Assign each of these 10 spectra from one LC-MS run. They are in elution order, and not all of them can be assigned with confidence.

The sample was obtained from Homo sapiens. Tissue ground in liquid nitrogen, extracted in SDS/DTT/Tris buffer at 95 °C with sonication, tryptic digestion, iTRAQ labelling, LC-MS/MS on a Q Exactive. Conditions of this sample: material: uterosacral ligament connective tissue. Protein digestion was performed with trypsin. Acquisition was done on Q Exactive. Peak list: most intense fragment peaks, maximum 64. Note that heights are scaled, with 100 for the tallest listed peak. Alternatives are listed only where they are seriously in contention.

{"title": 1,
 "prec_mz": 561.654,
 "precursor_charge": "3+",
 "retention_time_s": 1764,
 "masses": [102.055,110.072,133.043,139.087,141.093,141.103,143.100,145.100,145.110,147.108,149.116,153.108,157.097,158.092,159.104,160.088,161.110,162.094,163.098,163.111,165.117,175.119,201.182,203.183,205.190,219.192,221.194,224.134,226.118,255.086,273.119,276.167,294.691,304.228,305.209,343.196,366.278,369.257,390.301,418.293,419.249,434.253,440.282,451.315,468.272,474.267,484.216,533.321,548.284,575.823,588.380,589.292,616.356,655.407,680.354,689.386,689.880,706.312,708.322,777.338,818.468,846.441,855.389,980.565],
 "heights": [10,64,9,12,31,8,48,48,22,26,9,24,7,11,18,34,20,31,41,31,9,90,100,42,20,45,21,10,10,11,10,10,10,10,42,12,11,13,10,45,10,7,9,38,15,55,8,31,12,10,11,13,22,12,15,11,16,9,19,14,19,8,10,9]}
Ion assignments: y1 = 175.119 | y4 = 474.267 | y5 = 589.292 | y7²⁺ = 575.823 | b1 = 418.293 | b2 = 533.321 | y1-NH3 = 158.092 | y2-NH3 = 273.119 | a1 = 390.301 | immonium E = 102.055
ID: [+304.2054]-LDK[+304.2054]EN[+0.9840]AIDR
Estimated confidence: 50%
Alternative assignments: [+304.2054]-LDK[+304.2054]EN[+0.9840]ALDR (50%)
Mass alone cannot separate the I and L versions.
Neutral mass: 1681.940 Da

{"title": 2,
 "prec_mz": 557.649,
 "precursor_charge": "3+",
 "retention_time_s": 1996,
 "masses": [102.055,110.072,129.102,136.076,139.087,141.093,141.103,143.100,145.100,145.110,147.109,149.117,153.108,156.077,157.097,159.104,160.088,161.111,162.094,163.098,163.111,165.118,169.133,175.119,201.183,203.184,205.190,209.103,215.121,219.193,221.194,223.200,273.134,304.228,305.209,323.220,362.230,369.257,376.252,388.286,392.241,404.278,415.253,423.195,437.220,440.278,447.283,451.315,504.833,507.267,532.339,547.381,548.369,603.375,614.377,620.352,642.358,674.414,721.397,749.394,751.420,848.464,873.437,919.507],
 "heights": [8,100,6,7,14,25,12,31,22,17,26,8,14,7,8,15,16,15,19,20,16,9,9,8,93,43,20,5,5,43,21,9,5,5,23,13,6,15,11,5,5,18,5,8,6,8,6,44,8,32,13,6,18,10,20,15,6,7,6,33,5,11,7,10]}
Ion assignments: y1 = 451.315 | y2 = 614.377 | b1 = 392.241 | b2 = 507.267 | b3 = 620.352 | b4 = 749.394 | b5 = 848.464 | b6 = 919.507 | a4 = 721.397 | immonium E = 102.055 | immonium H = 110.072 | immonium Y = 136.076 | tag ion = 305.209
ID: [+304.2054]-SDLEVAHYK[+304.2054] with an M+1 precursor
Estimated confidence: 99%
Alternative assignments: none found
PTMs: an iTRAQ 8-plex tag on the N-terminus and an iTRAQ 8-plex tag on K9
Calculated mass: 1668.9296 Da
Intensity explained: 30%
Backbone bonds with an ion: 8 of 8
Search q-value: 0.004
Protein: Complement component C8 beta chain (C8B, P07358)
Neutral mass: 1669.925 Da (M+1 peak)

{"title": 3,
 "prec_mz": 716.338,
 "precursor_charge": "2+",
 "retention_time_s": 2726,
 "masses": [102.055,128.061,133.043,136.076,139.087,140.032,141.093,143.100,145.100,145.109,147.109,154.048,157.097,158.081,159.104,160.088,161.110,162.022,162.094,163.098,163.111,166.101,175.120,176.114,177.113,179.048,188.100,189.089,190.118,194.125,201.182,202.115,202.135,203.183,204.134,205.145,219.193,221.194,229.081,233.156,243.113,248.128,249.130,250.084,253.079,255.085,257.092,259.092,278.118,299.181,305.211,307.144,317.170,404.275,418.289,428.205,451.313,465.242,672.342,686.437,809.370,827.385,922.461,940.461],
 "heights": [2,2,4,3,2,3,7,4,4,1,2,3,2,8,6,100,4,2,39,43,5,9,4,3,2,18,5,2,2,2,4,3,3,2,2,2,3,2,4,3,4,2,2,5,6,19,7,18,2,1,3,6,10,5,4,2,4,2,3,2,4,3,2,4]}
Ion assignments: y1 = 179.048 | y2 = 250.084 | b1 = 465.242 | b5 = 827.385 | b6 = 940.461 | b5-H2O = 809.370 | b6-H2O = 922.461 | immonium E = 102.055 | immonium C(cam) = 133.043 | tag ion = 305.211
ID: [+304.2054]-C[+57.0215]STSSLLEAC[+57.0215]
Estimated confidence: 65%
Alternative assignments: none of these (35%)
Neutral mass: 1430.661 Da

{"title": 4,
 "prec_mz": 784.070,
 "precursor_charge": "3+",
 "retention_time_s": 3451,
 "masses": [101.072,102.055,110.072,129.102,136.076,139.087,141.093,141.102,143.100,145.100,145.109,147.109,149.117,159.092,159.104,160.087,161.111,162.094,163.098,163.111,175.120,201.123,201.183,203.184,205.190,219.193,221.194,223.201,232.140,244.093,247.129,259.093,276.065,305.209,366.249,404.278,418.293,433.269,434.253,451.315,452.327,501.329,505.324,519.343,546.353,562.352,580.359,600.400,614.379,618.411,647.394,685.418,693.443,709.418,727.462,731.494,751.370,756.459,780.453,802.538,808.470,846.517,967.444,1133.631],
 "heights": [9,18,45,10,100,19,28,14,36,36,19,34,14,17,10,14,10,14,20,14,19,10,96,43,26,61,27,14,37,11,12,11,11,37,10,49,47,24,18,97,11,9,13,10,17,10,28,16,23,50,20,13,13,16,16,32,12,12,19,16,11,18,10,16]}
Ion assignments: y1 = 175.120 | y2 = 232.140 | b1 = 418.293 | b2 = 519.343 | b3 = 618.411 | b4 = 731.494 | b5 = 802.538 | b2-H2O = 501.329 | b3-H2O = 600.400 | immonium E = 102.055 | immonium H = 110.072 | immonium Y = 136.076
ID: [+304.2054]-ITVIAVYEDGDGGHLTGN[+0.9840]GR with an M+1 precursor
Estimated confidence: 65%
Alternative assignments: none of these (35%)
Neutral mass: 2349.188 Da (M+1 peak)

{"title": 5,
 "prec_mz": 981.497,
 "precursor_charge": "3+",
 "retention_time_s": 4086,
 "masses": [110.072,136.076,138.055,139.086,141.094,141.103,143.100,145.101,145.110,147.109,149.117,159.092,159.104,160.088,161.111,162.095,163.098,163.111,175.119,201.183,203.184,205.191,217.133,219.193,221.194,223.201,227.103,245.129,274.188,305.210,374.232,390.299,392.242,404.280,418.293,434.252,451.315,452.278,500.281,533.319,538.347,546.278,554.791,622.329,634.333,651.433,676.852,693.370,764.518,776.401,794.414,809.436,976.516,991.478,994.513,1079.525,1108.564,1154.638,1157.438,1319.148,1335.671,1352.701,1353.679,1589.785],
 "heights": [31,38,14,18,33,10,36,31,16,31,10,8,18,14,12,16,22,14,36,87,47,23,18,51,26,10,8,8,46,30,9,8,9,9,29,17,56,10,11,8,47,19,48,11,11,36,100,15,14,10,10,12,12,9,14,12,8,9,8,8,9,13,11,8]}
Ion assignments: y1 = 175.119 | y2 = 274.188 | y4 = 500.281 | y9 = 1108.564 | y9²⁺ = 554.791 | y11 = 1352.701 | y11²⁺ = 676.852 | b1 = 392.242 | b3 = 622.329 | b4 = 693.370 | b5 = 794.414 | b12 = 1589.785 | y8-NH3 = 994.513 | y9-NH3²⁺ = 546.278 | y11-NH3 = 1335.671 | b5-H2O = 776.401 | b7-H2O = 976.516 | immonium Y = 136.076 | tag ion = 305.210
ID: [+304.2054]-STEATLSFGYLDPFPPEERPEVR with an M+1 precursor
Estimated confidence: 90%
Alternative assignments: none found
PTMs: an iTRAQ 8-plex tag on the N-terminus
Calculated mass: 2940.4812 Da
Intensity explained: 32%
Backbone bonds with an ion: 9 of 22
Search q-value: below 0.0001
Protein: Contactin-1 (CNTN1, Q12860)
Neutral mass: 2941.469 Da (M+1 peak)

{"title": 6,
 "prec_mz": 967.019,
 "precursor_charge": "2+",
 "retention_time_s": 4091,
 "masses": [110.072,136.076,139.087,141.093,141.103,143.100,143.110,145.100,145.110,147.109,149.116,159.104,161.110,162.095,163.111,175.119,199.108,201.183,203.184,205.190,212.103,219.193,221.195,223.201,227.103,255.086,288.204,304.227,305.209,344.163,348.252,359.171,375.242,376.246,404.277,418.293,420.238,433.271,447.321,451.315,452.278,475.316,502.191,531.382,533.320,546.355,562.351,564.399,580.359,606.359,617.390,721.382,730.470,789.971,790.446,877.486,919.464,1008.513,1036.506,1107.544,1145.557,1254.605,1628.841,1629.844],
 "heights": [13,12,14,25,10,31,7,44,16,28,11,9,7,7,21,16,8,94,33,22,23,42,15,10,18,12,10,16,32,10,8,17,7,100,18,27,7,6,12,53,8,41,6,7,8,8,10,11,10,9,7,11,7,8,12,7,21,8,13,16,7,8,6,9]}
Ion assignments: y1 = 451.315 | y2 = 580.359 | b1 = 376.246 | b2 = 475.316 | b3 = 606.359 | b4 = 721.382 | b7 = 1036.506 | b8 = 1107.544 | b9 = 1254.605 | y2-H2O = 562.351 | a1 = 348.252 | a2 = 447.321 | a7 = 1008.513 | tag ion = 305.209
ID: [+304.2054]-AVMDD[-18.0106]FAAFVEK[+304.2054]
Estimated confidence: 85%
Alternative assignments: none of these (15%)
PTMs: an iTRAQ 8-plex tag on the N-terminus, dehydration on D5 and an iTRAQ 8-plex tag on K12
Calculated mass: 1932.0276 Da
Intensity explained: 29%
Backbone bonds with an ion: 9 of 11
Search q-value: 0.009
Protein: Albumin (ALB, P02768)
Neutral mass: 1932.023 Da

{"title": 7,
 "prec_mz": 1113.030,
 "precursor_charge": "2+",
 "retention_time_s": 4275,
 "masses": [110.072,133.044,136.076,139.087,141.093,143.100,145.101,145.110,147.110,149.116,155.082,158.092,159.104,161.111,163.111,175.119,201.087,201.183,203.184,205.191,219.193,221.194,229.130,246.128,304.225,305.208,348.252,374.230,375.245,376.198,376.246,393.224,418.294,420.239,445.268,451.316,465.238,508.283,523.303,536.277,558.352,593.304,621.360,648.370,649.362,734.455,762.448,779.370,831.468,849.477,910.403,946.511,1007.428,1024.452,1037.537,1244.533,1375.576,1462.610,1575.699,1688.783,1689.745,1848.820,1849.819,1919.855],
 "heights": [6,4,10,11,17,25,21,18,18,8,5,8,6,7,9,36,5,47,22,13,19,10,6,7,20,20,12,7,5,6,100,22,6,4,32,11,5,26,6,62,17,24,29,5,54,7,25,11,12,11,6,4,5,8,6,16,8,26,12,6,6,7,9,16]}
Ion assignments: y1 = 175.119 | y3 = 393.224 | y5 = 593.304 | y7 = 779.370 | y8 = 910.403 | y9 = 1024.452 | y11 = 1244.533 | y12 = 1375.576 | y13 = 1462.610 | y14 = 1575.699 | y15 = 1688.783 | y16 = 1848.820 | b1 = 376.246 | b2 = 536.277 | b3 = 649.362 | b4 = 762.448 | b5 = 849.477 | b7 = 1037.537 | y1-NH3 = 158.092 | y2-NH3 = 229.130 | y3-NH3 = 376.198 | y9-NH3 = 1007.428 | b5-H2O = 831.468 | a1 = 348.252 | a2 = 508.283 | a3 = 621.360 | a4 = 734.455 | int EA = 201.087 | immonium C(cam) = 133.044 | immonium Y = 136.076 | y16+i = 1849.819
ID: [+304.2054]-AC[+57.0215]LISMGYNMGEAEFAR with an M+1 precursor
Estimated confidence: 99%
Alternative assignments: none found
PTMs: an iTRAQ 8-plex tag on the N-terminus and carbamidomethylation on C2
Calculated mass: 2223.0429 Da
Intensity explained: 57%
Backbone bonds with an ion: 13 of 16
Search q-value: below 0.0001
Neutral mass: 2224.045 Da (M+1 peak)

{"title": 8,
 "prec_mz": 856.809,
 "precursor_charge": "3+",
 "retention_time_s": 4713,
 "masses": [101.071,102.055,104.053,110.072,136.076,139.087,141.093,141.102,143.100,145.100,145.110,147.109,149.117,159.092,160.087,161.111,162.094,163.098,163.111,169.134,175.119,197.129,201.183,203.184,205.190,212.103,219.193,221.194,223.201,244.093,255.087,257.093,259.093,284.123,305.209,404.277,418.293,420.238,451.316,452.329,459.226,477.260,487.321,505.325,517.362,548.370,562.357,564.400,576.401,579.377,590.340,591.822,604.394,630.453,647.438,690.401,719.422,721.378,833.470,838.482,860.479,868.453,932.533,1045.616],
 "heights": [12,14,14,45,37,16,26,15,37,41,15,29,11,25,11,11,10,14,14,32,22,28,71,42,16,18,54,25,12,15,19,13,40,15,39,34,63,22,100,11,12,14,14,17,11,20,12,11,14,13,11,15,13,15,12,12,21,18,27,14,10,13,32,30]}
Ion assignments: y1 = 451.316 | y2 = 579.377 | y4 = 838.482 | b1 = 418.293 | b2 = 505.325 | b3 = 604.394 | b4 = 719.422 | b5 = 833.470 | b6 = 932.533 | b7 = 1045.616 | y2-NH3 = 562.357 | y3-NH3 = 690.401 | b2-H2O = 487.321 | a3 = 576.401 | int PVFD = 459.226 | immonium Q = 101.071 | immonium M = 104.053 | tag ion = 305.209
ID: [+304.2054]-ISVN[+0.9840]NVLPVFDNLMQQK[+304.2054]
Estimated confidence: 95%
Alternative assignments: none found
PTMs: an iTRAQ 8-plex tag on the N-terminus, deamidation on N4 and an iTRAQ 8-plex tag on K17
Calculated mass: 2567.4243 Da
Intensity explained: 31%
Backbone bonds with an ion: 10 of 16
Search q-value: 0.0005
Protein: Cathepsin D (CTSD, P07339)
Neutral mass: 2567.405 Da

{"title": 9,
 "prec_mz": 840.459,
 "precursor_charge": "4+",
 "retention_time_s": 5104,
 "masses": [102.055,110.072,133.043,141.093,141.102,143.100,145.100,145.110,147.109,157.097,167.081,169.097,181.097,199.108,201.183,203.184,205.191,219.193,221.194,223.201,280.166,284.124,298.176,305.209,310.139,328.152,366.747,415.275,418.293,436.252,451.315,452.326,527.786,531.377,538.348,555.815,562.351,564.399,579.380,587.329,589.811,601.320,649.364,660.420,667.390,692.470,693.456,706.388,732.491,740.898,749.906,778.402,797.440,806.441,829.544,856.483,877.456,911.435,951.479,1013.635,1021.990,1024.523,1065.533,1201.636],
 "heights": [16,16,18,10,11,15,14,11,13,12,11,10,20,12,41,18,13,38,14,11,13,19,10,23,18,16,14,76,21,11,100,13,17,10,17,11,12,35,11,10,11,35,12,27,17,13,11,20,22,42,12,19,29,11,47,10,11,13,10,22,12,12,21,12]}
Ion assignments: y1 = 451.315 | y2 = 564.399 | y4 = 732.491 | y4²⁺ = 366.747 | y5 = 829.544 | y5²⁺ = 415.275 | y7 = 1013.635 | y8²⁺ = 587.329 | b1 = 418.293 | b2 = 531.377 | b3 = 660.420 | b6²⁺ = 527.786 | b7 = 1201.636 | b7²⁺ = 601.320 | b9²⁺ = 706.388 | b10²⁺ = 749.906 | b11²⁺ = 806.441 | b10-H2O²⁺ = 740.898 | b11-H2O²⁺ = 797.440 | int PA-CO = 141.102 | int PA = 169.097 | int PT-H2O = 181.097 | int PT = 199.108 | int PLS-H2O = 280.166 | int PLS = 298.176 | int PTE-H2O = 310.139 | int PTE = 328.152 | immonium E = 102.055 | immonium H = 110.072 | immonium C(cam) = 133.043 | tag ion = 305.209
ID: [+304.2054]-LLEPHC[+57.0215]FPLSLVPTEFC[+57.0215]PSPPALK[+304.2054] with an M+1 precursor
Estimated confidence: 99%
Alternative assignments: none found
PTMs: an iTRAQ 8-plex tag on the N-terminus, carbamidomethylation on C6, carbamidomethylation on C17 and an iTRAQ 8-plex tag on K24
Calculated mass: 3356.8126 Da
Intensity explained: 60%
Backbone bonds with an ion: 14 of 23
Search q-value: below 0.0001
Protein: Complement component C7 (C7, P10643)
Neutral mass: 3357.807 Da (M+1 peak)

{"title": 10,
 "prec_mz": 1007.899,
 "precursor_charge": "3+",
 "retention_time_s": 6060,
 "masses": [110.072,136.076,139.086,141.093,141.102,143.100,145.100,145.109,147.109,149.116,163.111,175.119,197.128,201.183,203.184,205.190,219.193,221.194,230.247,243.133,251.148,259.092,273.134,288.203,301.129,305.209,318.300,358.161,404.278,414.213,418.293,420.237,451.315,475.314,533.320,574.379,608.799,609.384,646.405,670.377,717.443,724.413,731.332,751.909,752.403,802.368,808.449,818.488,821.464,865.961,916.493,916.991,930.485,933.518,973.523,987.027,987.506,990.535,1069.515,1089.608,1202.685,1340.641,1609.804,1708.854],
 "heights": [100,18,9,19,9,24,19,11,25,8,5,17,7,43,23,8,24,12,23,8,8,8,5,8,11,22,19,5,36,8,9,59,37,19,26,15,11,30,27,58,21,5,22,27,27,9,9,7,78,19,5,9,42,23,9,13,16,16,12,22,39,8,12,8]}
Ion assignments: y1 = 451.315 | y3 = 609.384 | y4 = 724.413 | y5 = 821.464 | b1 = 420.237 | b2 = 533.320 | b3 = 646.405 | b4 = 717.443 | b5 = 818.488 | b6 = 933.518 | b7 = 990.535 | b8 = 1089.608 | b9 = 1202.685 | b10²⁺ = 670.377 | b11²⁺ = 751.909 | b12²⁺ = 808.449 | b13²⁺ = 865.961 | b14²⁺ = 930.485 | b15²⁺ = 987.027 | b6-NH3 = 916.493 | int EL = 243.133 | int IH = 251.148 | int HY-CO = 273.134 | int HY = 301.129 | int IDE = 358.161 | int IHY = 414.213 | immonium H = 110.072 | immonium Y = 136.076 | tag ion = 305.209
ID: [+304.2054]-DILATN[+0.9840]GVIHYIDELLIPDSAK[+304.2054] with an M+2 precursor
Estimated confidence: 90%
Alternative assignments: none found
PTMs: an iTRAQ 8-plex tag on the N-terminus, deamidation on N6 and an iTRAQ 8-plex tag on K22
Calculated mass: 3018.6739 Da
Intensity explained: 58%
Backbone bonds with an ion: 19 of 21
Protein: Transforming growth factor-beta-induced protein ig-h3 (TGFBI, Q15582)
Neutral mass: 3020.675 Da (M+2 peak)